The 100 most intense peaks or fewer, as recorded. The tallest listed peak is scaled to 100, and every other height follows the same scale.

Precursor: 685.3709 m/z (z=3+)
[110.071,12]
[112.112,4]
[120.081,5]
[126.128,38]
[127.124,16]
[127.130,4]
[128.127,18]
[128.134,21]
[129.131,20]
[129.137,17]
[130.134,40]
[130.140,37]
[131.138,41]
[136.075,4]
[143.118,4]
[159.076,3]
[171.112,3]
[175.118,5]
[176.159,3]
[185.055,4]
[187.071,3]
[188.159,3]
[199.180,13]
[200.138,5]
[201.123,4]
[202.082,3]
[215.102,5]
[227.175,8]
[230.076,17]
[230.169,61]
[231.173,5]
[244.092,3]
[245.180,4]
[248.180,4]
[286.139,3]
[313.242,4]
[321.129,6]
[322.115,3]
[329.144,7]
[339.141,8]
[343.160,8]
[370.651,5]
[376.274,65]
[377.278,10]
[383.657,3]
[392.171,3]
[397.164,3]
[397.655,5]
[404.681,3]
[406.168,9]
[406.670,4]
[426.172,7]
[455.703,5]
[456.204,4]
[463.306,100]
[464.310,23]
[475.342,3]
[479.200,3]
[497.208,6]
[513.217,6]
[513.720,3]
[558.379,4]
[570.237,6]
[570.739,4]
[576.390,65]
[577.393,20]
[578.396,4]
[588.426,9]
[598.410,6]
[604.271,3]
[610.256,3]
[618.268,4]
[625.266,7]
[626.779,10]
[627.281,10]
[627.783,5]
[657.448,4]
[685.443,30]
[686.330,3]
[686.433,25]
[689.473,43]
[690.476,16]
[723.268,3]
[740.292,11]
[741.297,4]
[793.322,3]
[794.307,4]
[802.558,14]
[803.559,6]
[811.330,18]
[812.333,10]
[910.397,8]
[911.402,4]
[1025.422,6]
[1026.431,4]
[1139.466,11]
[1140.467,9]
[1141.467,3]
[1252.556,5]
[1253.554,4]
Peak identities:
- 110.071: imm H
- 126.128: reporter
- 127.124: reporter
- 127.130: reporter
- 128.127: reporter
- 128.134: reporter
- 129.131: reporter
- 129.137: reporter
- 130.134: reporter
- 130.140: reporter
- 131.138: reporter
- 143.118: int AV-CO
- 159.076: int SA
- 171.112: int AV
- 185.055: b(2)-NH3
- 187.071: int DA
- 199.180: int LL-CO
- 201.123: int LS
- 202.082: b(2)
- 215.102: int VD
- 227.175: int LL
- 230.076: int DN
- 230.169: whole tag
- 231.173: whole tag 13C
- 244.092: int QD
- 286.139: int DAV
- 321.129: b(3)-H2O
- 322.115: b(3)-NH3
- 329.144: int VDN
- 339.141: b(3)
- 343.160: int DNL
- 370.651: b(7)^2
- 376.274: y(1)
- 377.278: y(1) 13C
- 397.164: b(8)-H2O^2
- 397.655: b(8)-NH3^2
- 406.168: b(8)^2
- 406.670: b(8)^2 13C
- 426.172: b(4)
- 455.703: b(9)^2
- 456.204: b(9)^2 13C
- 463.306: y(2)
- 464.310: y(2) 13C
- 479.200: b(5)-H2O
- 497.208: b(5)
- 513.217: b(10)^2
- 513.720: b(10)^2 13C
- 558.379: y(3)-H2O
- 570.237: b(11)^2
- 570.739: b(11)^2 13C
- 576.390: y(3)
- 577.393: y(3) 13C
- 578.396: y(3) 13C2
- 618.268: b(12)-NH3^2
- 625.266: b(6)
- 626.779: b(12)^2
- 627.281: b(12)^2 13C
- 627.783: b(12)^2 13C2
- 689.473: y(4)
- 690.476: y(4) 13C
- 723.268: b(7)-NH3
- 740.292: b(7)
- 741.297: b(7) 13C
- 793.322: b(8)-H2O
- 794.307: b(8)-NH3
- 802.558: y(5)
- 803.559: y(5) 13C
- 811.330: b(8)
- 812.333: b(8) 13C
- 910.397: b(9)
- 911.402: b(9) 13C
- 1025.422: b(10)
- 1026.431: b(10) 13C
- 1139.466: b(11)
- 1140.467: b(11) 13C
- 1141.467: b(11) 13C2
- 1252.556: b(12)
- 1253.554: b(12) 13C
Putative peptide: SNHSAQDAVDNLLLLSK(tmt)
Confidence: 0.99
Could also be: -
Modified residues: a TMT 6/10/11-plex tag on K17
Formula: C85[13C]4H149N24[15N]O30
Monoisotopic mass: 2053.1007 Da
Mass error: -4.8 ppm
Bond coverage: 15 of 16
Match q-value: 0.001
Precursor neutral mass: 2053.091 Da
Stretches of unproven order: S1-N2

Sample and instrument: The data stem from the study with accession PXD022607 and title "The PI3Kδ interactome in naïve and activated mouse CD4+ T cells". The biological material was derived from Mus musculus. Conditions of this sample: material: CD4+ T cell blasts; extract: streptavidin affinity purification; mixed: p110δ-AviTag vs control pull-down, unstimulated vs TCR-stimulated. Enzyme used for proteolysis: trypsin. Precursors were fragmented using HCD; instrument: Q Exactive Plus.